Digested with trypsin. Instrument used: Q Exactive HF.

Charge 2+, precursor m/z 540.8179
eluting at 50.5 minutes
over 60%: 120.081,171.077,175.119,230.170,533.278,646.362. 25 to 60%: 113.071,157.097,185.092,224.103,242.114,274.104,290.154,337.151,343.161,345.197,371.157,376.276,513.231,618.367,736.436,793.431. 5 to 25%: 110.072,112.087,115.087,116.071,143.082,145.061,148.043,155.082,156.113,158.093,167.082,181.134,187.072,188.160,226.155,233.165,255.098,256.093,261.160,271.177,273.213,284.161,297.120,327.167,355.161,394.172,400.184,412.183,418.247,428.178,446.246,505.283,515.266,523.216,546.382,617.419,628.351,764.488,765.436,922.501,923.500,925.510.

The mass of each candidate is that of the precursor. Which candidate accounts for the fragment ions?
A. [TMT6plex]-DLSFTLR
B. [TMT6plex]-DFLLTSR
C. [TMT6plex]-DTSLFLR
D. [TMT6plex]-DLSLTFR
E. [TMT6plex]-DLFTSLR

Answer: C

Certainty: 0.99
Peaks accounted for:
y_1 175.119
y_6 736.436
b_1 345.197
b_2 446.246
b_3 533.278
b_4 646.362
b_5 793.431
y_1-NH3 158.093
y_2-NH3 271.177
y_5-NH3 618.367
b_3-H2O 515.266
b_4-H2O 628.351
a_2 418.247
a_3 505.283
a_5 765.436
immonium R-NH3 112.087
immonium F 120.081
intact tag 230.170